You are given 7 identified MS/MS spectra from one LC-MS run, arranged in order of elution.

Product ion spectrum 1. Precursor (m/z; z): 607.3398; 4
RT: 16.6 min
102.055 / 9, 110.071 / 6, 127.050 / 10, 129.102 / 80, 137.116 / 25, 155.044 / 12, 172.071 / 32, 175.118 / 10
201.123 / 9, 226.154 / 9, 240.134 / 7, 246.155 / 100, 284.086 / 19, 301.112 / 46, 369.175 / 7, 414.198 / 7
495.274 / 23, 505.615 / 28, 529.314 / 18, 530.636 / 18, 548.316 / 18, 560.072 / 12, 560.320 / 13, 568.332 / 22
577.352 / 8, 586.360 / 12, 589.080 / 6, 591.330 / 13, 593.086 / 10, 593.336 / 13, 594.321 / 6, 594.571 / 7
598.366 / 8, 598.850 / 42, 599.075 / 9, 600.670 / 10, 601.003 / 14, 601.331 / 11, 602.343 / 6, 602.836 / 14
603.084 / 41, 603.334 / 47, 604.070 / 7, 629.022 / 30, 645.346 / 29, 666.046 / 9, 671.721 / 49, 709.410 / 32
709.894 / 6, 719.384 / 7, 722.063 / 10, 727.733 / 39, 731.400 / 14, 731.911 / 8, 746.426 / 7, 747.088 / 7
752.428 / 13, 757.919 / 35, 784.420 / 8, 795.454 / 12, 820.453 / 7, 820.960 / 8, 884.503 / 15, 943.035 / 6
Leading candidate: GNEIKLEKPKGKDSKKERDAR [0.99]
Source protein: Nucleolin (NCL, P19338)
Peak labels:
102.055 / 9 <immonium E>, 110.071 / 6 <n/a>, 127.050 / 10 <n/a>, 129.102 / 80 <n/a>, 137.116 / 25 <n/a>, 155.044 / 12 <b2-NH3>, 172.071 / 32 <b2>, 175.118 / 10 <y1>
201.123 / 9 <n/a>, 226.154 / 9 <int(KP)>, 240.134 / 7 <n/a>, 246.155 / 100 <y2>, 284.086 / 19 <b3-NH3>, 301.112 / 46 <b3>, 369.175 / 7 <n/a>, 414.198 / 7 <b4>
495.274 / 23 <y8 2+>, 505.615 / 28 <y13 3+>, 529.314 / 18 <n/a>, 530.636 / 18 <n/a>, 548.316 / 18 <y14 3+>, 560.072 / 12 <n/a>, 560.320 / 13 <n/a>, 568.332 / 22 <n/a>
577.352 / 8 <n/a>, 586.360 / 12 <n/a>, 589.080 / 6 <n/a>, 591.330 / 13 <y15 3+>, 593.086 / 10 <y20 4+>, 593.336 / 13 <y20 4+ iso1>, 594.321 / 6 <n/a>, 594.571 / 7 <n/a>
598.366 / 8 <n/a>, 598.850 / 42 <n/a>, 599.075 / 9 <n/a>, 600.670 / 10 <n/a>, 601.003 / 14 <n/a>, 601.331 / 11 <n/a>, 602.343 / 6 <n/a>, 602.836 / 14 <p-H2O 4+>
603.084 / 41 <p-NH3 4+>, 603.334 / 47 <p-NH3 4+ iso1>, 604.070 / 7 <n/a>, 629.022 / 30 <y16 3+>, 645.346 / 29 <y11 2+>, 666.046 / 9 <n/a>, 671.721 / 49 <y17 3+>, 709.410 / 32 <y18 3+>
709.894 / 6 <n/a>, 719.384 / 7 <n/a>, 722.063 / 10 <n/a>, 727.733 / 39 <b19 3+>, 731.400 / 14 <n/a>, 731.911 / 8 <n/a>, 746.426 / 7 <n/a>, 747.088 / 7 <n/a>
752.428 / 13 <y19 3+>, 757.919 / 35 <y13 2+>, 784.420 / 8 <b7>, 795.454 / 12 <n/a>, 820.453 / 7 <n/a>, 820.960 / 8 <n/a>, 884.503 / 15 <y7-H2O>, 943.035 / 6 <y16 2+>

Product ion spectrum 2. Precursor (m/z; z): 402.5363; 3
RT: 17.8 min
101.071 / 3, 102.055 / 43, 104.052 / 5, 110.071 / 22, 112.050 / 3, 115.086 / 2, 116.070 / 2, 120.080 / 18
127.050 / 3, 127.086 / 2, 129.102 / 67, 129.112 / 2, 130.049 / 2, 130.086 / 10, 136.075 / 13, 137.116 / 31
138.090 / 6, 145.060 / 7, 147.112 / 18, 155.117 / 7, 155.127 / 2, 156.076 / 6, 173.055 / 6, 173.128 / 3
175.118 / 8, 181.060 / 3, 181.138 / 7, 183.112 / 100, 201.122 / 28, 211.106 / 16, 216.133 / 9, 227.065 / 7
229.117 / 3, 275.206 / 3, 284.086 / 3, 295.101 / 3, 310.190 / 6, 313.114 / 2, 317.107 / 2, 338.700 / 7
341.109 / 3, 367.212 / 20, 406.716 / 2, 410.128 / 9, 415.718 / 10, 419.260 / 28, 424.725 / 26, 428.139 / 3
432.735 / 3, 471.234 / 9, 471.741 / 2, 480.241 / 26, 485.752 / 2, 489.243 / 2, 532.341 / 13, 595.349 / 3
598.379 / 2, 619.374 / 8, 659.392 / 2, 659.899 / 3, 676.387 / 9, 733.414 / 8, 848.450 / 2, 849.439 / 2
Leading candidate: EVEN(deam)GGSLGSKK [0.99]
Source protein: Pyruvate kinase PKM (PKM, P14618)
Peak labels:
101.071 / 3 <n/a>, 102.055 / 43 <a1>, 104.052 / 5 <n/a>, 110.071 / 22 <n/a>, 112.050 / 3 <n/a>, 115.086 / 2 <n/a>, 116.070 / 2 <n/a>, 120.080 / 18 <n/a>
127.050 / 3 <int(GS-H2O)>, 127.086 / 2 <n/a>, 129.102 / 67 <y1-H2O>, 129.112 / 2 <n/a>, 130.049 / 2 <n/a>, 130.086 / 10 <y1-NH3>, 136.075 / 13 <n/a>, 137.116 / 31 <n/a>
138.090 / 6 <n/a>, 145.060 / 7 <int(GS)>, 147.112 / 18 <y1>, 155.117 / 7 <n/a>, 155.127 / 2 <n/a>, 156.076 / 6 <n/a>, 173.055 / 6 <int(N(deam)G)>, 173.128 / 3 <n/a>
175.118 / 8 <n/a>, 181.060 / 3 <n/a>, 181.138 / 7 <n/a>, 183.112 / 100 <n/a>, 201.122 / 28 <a2>, 211.106 / 16 <b2-H2O>, 216.133 / 9 <int(SK)>, 227.065 / 7 <n/a>
229.117 / 3 <b2>, 275.206 / 3 <y2>, 284.086 / 3 <n/a>, 295.101 / 3 <n/a>, 310.190 / 6 <y6 2+>, 313.114 / 2 <n/a>, 317.107 / 2 <int(N(deam)GGS)>, 338.700 / 7 <y7 2+>
341.109 / 3 <n/a>, 367.212 / 20 <y8 2+>, 406.716 / 2 <n/a>, 410.128 / 9 <n/a>, 415.718 / 10 <y9-H2O 2+>, 419.260 / 28 <y4>, 424.725 / 26 <y9 2+>, 428.139 / 3 <n/a>
432.735 / 3 <n/a>, 471.234 / 9 <n/a>, 471.741 / 2 <n/a>, 480.241 / 26 <y10-H2O 2+>, 485.752 / 2 <n/a>, 489.243 / 2 <y10 2+>, 532.341 / 13 <y5>, 595.349 / 3 <n/a>
598.379 / 2 <n/a>, 619.374 / 8 <y6>, 659.392 / 2 <n/a>, 659.899 / 3 <n/a>, 676.387 / 9 <y7>, 733.414 / 8 <y8>, 848.450 / 2 <y9>, 849.439 / 2 <n/a>

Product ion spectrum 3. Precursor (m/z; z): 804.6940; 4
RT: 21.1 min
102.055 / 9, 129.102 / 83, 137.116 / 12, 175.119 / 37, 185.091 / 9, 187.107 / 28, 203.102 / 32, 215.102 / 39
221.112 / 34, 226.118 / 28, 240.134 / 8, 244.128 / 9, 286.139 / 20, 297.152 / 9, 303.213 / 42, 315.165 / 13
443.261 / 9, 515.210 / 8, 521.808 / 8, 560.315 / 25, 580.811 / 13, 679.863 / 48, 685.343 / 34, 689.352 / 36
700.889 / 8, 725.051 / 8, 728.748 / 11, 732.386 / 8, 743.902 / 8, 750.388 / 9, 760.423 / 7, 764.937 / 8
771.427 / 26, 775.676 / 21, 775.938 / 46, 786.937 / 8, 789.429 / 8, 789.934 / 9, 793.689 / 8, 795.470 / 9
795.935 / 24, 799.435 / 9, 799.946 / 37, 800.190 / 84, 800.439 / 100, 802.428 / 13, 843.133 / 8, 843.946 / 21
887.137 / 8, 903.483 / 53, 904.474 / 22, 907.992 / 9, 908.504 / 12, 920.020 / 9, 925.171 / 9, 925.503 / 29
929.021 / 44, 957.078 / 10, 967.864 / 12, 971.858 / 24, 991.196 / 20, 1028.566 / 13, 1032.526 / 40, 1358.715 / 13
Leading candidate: DKAKLKKTETQEKNTLPTKETIEQEKR at M+1 [0.90]
Source protein: Thymosin beta-10 (TMSB10, P63313)
Peak labels:
102.055 / 9 <immonium E>, 129.102 / 83 <n/a>, 137.116 / 12 <n/a>, 175.119 / 37 <y1>, 185.091 / 9 <n/a>, 187.107 / 28 <n/a>, 203.102 / 32 <n/a>, 215.102 / 39 <n/a>
221.112 / 34 <n/a>, 226.118 / 28 <b2-H2O>, 240.134 / 8 <n/a>, 244.128 / 9 <b2>, 286.139 / 20 <n/a>, 297.152 / 9 <b3-H2O>, 303.213 / 42 <y2>, 315.165 / 13 <b3>
443.261 / 9 <b4>, 515.210 / 8 <n/a>, 521.808 / 8 <b9 2+>, 560.315 / 25 <y4>, 580.811 / 13 <y9 2+>, 679.863 / 48 <y11 2+>, 685.343 / 34 <n/a>, 689.352 / 36 <y5>
700.889 / 8 <b12 2+>, 725.051 / 8 <y18 3+>, 728.748 / 11 <n/a>, 732.386 / 8 <n/a>, 743.902 / 8 <n/a>, 750.388 / 9 <n/a>, 760.423 / 7 <n/a>, 764.937 / 8 <b13 2+>
771.427 / 26 <b20 3+>, 775.676 / 21 <n/a>, 775.938 / 46 <n/a>, 786.937 / 8 <y13 2+>, 789.429 / 8 <n/a>, 789.934 / 9 <n/a>, 793.689 / 8 <n/a>, 795.470 / 9 <n/a>
795.935 / 24 <n/a>, 799.435 / 9 <n/a>, 799.946 / 37 <p-H2O 4+>, 800.190 / 84 <p-NH3 4+>, 800.439 / 100 <p-NH3 4+ iso1>, 802.428 / 13 <y6>, 843.133 / 8 <n/a>, 843.946 / 21 <y14 2+>
887.137 / 8 <y22 3+>, 903.483 / 53 <y7>, 904.474 / 22 <n/a>, 907.992 / 9 <y15 2+>, 908.504 / 12 <n/a>, 920.020 / 9 <b16-H2O 2+>, 925.171 / 9 <n/a>, 925.503 / 29 <n/a>
929.021 / 44 <b16 2+>, 957.078 / 10 <n/a>, 967.864 / 12 <n/a>, 971.858 / 24 <n/a>, 991.196 / 20 <y25 3+>, 1028.566 / 13 <n/a>, 1032.526 / 40 <y8>, 1358.715 / 13 <y11>

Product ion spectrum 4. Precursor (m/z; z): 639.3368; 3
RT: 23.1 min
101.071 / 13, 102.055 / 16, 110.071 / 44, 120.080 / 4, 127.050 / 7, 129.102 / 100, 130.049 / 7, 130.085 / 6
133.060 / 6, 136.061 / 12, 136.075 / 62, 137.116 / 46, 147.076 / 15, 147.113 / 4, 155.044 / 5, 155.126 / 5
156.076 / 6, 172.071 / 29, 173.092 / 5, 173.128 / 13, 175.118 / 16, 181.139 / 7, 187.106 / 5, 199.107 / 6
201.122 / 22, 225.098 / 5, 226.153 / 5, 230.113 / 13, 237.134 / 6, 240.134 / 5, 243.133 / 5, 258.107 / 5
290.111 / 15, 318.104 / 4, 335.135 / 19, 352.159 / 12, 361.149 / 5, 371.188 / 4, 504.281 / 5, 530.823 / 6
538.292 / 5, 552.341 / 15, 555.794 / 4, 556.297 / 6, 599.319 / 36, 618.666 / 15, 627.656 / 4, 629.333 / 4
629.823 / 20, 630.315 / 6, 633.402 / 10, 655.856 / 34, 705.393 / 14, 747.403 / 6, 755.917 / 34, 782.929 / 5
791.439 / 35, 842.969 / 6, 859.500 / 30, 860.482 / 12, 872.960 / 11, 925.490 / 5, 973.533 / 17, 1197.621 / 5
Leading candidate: GNYATVISHNPETKKTR [0.99]
Source protein: Large ribosomal subunit protein uL2 (RPL8, P62917)
Peak labels:
101.071 / 13 <n/a>, 102.055 / 16 <immonium E>, 110.071 / 44 <immonium H>, 120.080 / 4 <n/a>, 127.050 / 7 <n/a>, 129.102 / 100 <n/a>, 130.049 / 7 <n/a>, 130.085 / 6 <n/a>
133.060 / 6 <n/a>, 136.061 / 12 <n/a>, 136.075 / 62 <immonium Y>, 137.116 / 46 <n/a>, 147.076 / 15 <n/a>, 147.113 / 4 <n/a>, 155.044 / 5 <b2-NH3>, 155.126 / 5 <n/a>
156.076 / 6 <n/a>, 172.071 / 29 <b2>, 173.092 / 5 <int(AT)>, 173.128 / 13 <int(TV-CO)>, 175.118 / 16 <y1>, 181.139 / 7 <n/a>, 187.106 / 5 <n/a>, 199.107 / 6 <n/a>
201.122 / 22 <int(TV)>, 225.098 / 5 <int(SH)>, 226.153 / 5 <n/a>, 230.113 / 13 <n/a>, 237.134 / 6 <n/a>, 240.134 / 5 <n/a>, 243.133 / 5 <n/a>, 258.107 / 5 <n/a>
290.111 / 15 <n/a>, 318.104 / 4 <b3-NH3>, 335.135 / 19 <b3>, 352.159 / 12 <n/a>, 361.149 / 5 <n/a>, 371.188 / 4 <n/a>, 504.281 / 5 <n/a>, 530.823 / 6 <n/a>
538.292 / 5 <n/a>, 552.341 / 15 <n/a>, 555.794 / 4 <y9 2+>, 556.297 / 6 <y9 2+ iso1>, 599.319 / 36 <y10 2+>, 618.666 / 15 <n/a>, 627.656 / 4 <n/a>, 629.333 / 4 <n/a>
629.823 / 20 <n/a>, 630.315 / 6 <n/a>, 633.402 / 10 <y5>, 655.856 / 34 <y11 2+>, 705.393 / 14 <y12 2+>, 747.403 / 6 <y13-NH3 2+>, 755.917 / 34 <y13 2+>, 782.929 / 5 <y14-NH3 2+>
791.439 / 35 <y14 2+>, 842.969 / 6 <n/a>, 859.500 / 30 <y7>, 860.482 / 12 <n/a>, 872.960 / 11 <y15 2+>, 925.490 / 5 <n/a>, 973.533 / 17 <y8>, 1197.621 / 5 <y10>

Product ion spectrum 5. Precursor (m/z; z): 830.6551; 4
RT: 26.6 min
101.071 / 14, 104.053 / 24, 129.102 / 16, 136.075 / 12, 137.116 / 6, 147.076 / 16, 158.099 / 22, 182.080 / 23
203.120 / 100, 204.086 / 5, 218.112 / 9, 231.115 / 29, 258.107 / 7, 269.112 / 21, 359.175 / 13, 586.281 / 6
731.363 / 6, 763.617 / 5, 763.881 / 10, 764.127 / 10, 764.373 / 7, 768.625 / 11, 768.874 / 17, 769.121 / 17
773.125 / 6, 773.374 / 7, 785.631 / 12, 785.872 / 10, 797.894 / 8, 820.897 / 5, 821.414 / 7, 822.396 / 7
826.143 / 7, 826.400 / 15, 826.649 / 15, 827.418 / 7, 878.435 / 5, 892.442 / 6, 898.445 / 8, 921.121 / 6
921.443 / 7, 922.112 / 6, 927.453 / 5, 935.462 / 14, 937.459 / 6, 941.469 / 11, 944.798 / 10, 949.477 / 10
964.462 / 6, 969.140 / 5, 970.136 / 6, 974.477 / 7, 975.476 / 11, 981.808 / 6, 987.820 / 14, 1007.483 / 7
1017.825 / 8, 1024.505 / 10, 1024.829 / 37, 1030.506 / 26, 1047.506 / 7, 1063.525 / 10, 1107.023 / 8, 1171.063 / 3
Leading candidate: MVQEAEKYKAEDEKQRDKVSSKNSLESY [0.90]
Source protein: Heat shock cognate 71 kDa protein (HSPA8, P11142)
Peak labels:
101.071 / 14 <immonium Q>, 104.053 / 24 <immonium M>, 129.102 / 16 <n/a>, 136.075 / 12 <immonium Y>, 137.116 / 6 <n/a>, 147.076 / 16 <n/a>, 158.099 / 22 <n/a>, 182.080 / 23 <y1>
203.120 / 100 <a2>, 204.086 / 5 <n/a>, 218.112 / 9 <n/a>, 231.115 / 29 <b2>, 258.107 / 7 <int(QE)>, 269.112 / 21 <y2>, 359.175 / 13 <b3>, 586.281 / 6 <n/a>
731.363 / 6 <n/a>, 763.617 / 5 <n/a>, 763.881 / 10 <n/a>, 764.127 / 10 <n/a>, 764.373 / 7 <n/a>, 768.625 / 11 <n/a>, 768.874 / 17 <n/a>, 769.121 / 17 <n/a>
773.125 / 6 <y26 4+>, 773.374 / 7 <y26 4+ iso1>, 785.631 / 12 <n/a>, 785.872 / 10 <n/a>, 797.894 / 8 <y27 4+>, 820.897 / 5 <n/a>, 821.414 / 7 <n/a>, 822.396 / 7 <y7-H2O>
826.143 / 7 <p-H2O 4+>, 826.400 / 15 <p-NH3 4+>, 826.649 / 15 <p-NH3 4+ iso1>, 827.418 / 7 <b21 3+>, 878.435 / 5 <n/a>, 892.442 / 6 <n/a>, 898.445 / 8 <n/a>, 921.121 / 6 <y23 3+>
921.443 / 7 <n/a>, 922.112 / 6 <n/a>, 927.453 / 5 <y8>, 935.462 / 14 <n/a>, 937.459 / 6 <n/a>, 941.469 / 11 <n/a>, 944.798 / 10 <y24 3+>, 949.477 / 10 <y16 2+>
964.462 / 6 <n/a>, 969.140 / 5 <n/a>, 970.136 / 6 <n/a>, 974.477 / 7 <n/a>, 975.476 / 11 <n/a>, 981.808 / 6 <n/a>, 987.820 / 14 <y25 3+>, 1007.483 / 7 <n/a>
1017.825 / 8 <b26 3+>, 1024.505 / 10 <n/a>, 1024.829 / 37 <n/a>, 1030.506 / 26 <y26 3+>, 1047.506 / 7 <n/a>, 1063.525 / 10 <y27 3+>, 1107.023 / 8 <y19 2+>, 1171.063 / 3 <y20 2+>

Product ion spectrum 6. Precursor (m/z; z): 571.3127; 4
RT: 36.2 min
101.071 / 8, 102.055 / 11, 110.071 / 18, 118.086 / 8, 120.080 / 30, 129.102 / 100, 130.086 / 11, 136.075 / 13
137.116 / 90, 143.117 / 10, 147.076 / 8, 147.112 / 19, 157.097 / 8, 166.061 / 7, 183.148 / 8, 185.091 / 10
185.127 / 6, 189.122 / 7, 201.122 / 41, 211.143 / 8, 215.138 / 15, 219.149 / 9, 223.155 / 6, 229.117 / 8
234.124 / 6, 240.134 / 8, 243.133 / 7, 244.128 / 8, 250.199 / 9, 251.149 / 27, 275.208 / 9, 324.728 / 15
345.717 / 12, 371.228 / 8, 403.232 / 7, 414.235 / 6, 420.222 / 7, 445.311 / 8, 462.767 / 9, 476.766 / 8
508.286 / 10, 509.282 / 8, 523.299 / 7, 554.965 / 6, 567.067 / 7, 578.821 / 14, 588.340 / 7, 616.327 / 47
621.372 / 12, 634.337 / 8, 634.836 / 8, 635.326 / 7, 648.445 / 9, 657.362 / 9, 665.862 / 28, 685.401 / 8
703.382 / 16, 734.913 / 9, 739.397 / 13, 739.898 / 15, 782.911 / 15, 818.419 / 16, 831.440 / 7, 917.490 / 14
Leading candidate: LHKELPSFVGEKVDEEGLKK [0.99]
Source protein: Protein S100-A2 (S100A2, P29034)
Peak labels:
101.071 / 8 <n/a>, 102.055 / 11 <immonium E>, 110.071 / 18 <immonium H>, 118.086 / 8 <n/a>, 120.080 / 30 <immonium F>, 129.102 / 100 <y1-H2O>, 130.086 / 11 <y1-NH3>, 136.075 / 13 <n/a>
137.116 / 90 <n/a>, 143.117 / 10 <n/a>, 147.076 / 8 <n/a>, 147.112 / 19 <y1>, 157.097 / 8 <n/a>, 166.061 / 7 <n/a>, 183.148 / 8 <n/a>, 185.091 / 10 <n/a>
185.127 / 6 <n/a>, 189.122 / 7 <n/a>, 201.122 / 41 <n/a>, 211.143 / 8 <n/a>, 215.138 / 15 <n/a>, 219.149 / 9 <n/a>, 223.155 / 6 <a2>, 229.117 / 8 <n/a>
234.124 / 6 <n/a>, 240.134 / 8 <n/a>, 243.133 / 7 <n/a>, 244.128 / 8 <n/a>, 250.199 / 9 <n/a>, 251.149 / 27 <b2>, 275.208 / 9 <y2>, 324.728 / 15 <n/a>
345.717 / 12 <n/a>, 371.228 / 8 <int(KEL)>, 403.232 / 7 <b7 2+>, 414.235 / 6 <int(VGEK)>, 420.222 / 7 <n/a>, 445.311 / 8 <y4>, 462.767 / 9 <n/a>, 476.766 / 8 <b8 2+>
508.286 / 10 <b4>, 509.282 / 8 <n/a>, 523.299 / 7 <y9 2+>, 554.965 / 6 <n/a>, 567.067 / 7 <n/a>, 578.821 / 14 <n/a>, 588.340 / 7 <n/a>, 616.327 / 47 <y11 2+>
621.372 / 12 <b5>, 634.337 / 8 <n/a>, 634.836 / 8 <n/a>, 635.326 / 7 <n/a>, 648.445 / 9 <n/a>, 657.362 / 9 <n/a>, 665.862 / 28 <y12 2+>, 685.401 / 8 <n/a>
703.382 / 16 <n/a>, 734.913 / 9 <n/a>, 739.397 / 13 <y13 2+>, 739.898 / 15 <y13 2+ iso1>, 782.911 / 15 <y14 2+>, 818.419 / 16 <y7>, 831.440 / 7 <y15 2+>, 917.490 / 14 <y8>

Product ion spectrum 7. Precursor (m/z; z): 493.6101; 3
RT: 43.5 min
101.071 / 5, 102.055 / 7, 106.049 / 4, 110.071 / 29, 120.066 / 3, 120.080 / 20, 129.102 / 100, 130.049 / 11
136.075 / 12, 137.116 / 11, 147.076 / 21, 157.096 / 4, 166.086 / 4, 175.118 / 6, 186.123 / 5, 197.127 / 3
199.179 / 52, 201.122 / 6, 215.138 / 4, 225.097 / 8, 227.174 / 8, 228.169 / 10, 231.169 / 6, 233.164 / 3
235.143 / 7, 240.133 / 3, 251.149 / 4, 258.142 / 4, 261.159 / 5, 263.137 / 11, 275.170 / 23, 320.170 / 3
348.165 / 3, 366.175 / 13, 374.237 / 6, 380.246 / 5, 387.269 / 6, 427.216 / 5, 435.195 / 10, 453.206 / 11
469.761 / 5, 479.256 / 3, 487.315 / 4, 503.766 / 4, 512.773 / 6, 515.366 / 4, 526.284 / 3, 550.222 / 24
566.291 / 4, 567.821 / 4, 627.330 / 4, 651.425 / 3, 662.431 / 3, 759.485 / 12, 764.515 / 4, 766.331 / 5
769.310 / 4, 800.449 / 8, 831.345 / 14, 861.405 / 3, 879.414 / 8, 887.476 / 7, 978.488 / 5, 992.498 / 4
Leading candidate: LIDLHSPSEIVKQ [0.99]
Source protein: Small ribosomal subunit protein uS10 (RPS20, P60866)
Peak labels:
101.071 / 5 <immonium Q>, 102.055 / 7 <immonium E>, 106.049 / 4 <n/a>, 110.071 / 29 <immonium H>, 120.066 / 3 <n/a>, 120.080 / 20 <n/a>, 129.102 / 100 <n/a>, 130.049 / 11 <y1-NH3>
136.075 / 12 <n/a>, 137.116 / 11 <n/a>, 147.076 / 21 <y1>, 157.096 / 4 <n/a>, 166.086 / 4 <n/a>, 175.118 / 6 <n/a>, 186.123 / 5 <n/a>, 197.127 / 3 <n/a>
199.179 / 52 <a2>, 201.122 / 6 <n/a>, 215.138 / 4 <n/a>, 225.097 / 8 <n/a>, 227.174 / 8 <b2>, 228.169 / 10 <n/a>, 231.169 / 6 <n/a>, 233.164 / 3 <n/a>
235.143 / 7 <n/a>, 240.133 / 3 <n/a>, 251.149 / 4 <n/a>, 258.142 / 4 <y2-NH3>, 261.159 / 5 <n/a>, 263.137 / 11 <n/a>, 275.170 / 23 <y2>, 320.170 / 3 <n/a>
348.165 / 3 <n/a>, 366.175 / 13 <int(DLH)>, 374.237 / 6 <y3>, 380.246 / 5 <n/a>, 387.269 / 6 <n/a>, 427.216 / 5 <int(PSEI)>, 435.195 / 10 <n/a>, 453.206 / 11 <int(DLHS)>
469.761 / 5 <n/a>, 479.256 / 3 <int(IDLH)>, 487.315 / 4 <n/a>, 503.766 / 4 <y9-H2O 2+>, 512.773 / 6 <y9 2+>, 515.366 / 4 <n/a>, 526.284 / 3 <int(PSEIV)>, 550.222 / 24 <n/a>
566.291 / 4 <n/a>, 567.821 / 4 <n/a>, 627.330 / 4 <n/a>, 651.425 / 3 <n/a>, 662.431 / 3 <n/a>, 759.485 / 12 <n/a>, 764.515 / 4 <n/a>, 766.331 / 5 <n/a>
769.310 / 4 <n/a>, 800.449 / 8 <y7>, 831.345 / 14 <n/a>, 861.405 / 3 <n/a>, 879.414 / 8 <n/a>, 887.476 / 7 <y8>, 978.488 / 5 <n/a>, 992.498 / 4 <b9>
Probable second peptide in the scan: RYDDPEVQKDIKNVPFKIVR/5 at m/z 492.67, with y1 175.118, b2 320.170, y3 387.269, b3 435.195, y4 515.366, b4 550.222, y5 662.431, y6 759.485

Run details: The specimen is from Homo sapiens. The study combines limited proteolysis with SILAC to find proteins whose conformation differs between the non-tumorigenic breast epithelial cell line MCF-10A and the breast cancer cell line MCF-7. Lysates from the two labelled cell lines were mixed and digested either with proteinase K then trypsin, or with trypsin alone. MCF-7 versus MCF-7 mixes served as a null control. Conditions of this sample: material: cell lysate; method: SILAC, Q Exactive; silac pair: MCF-10A vs MCF-7. Fragmentation was done with HCD.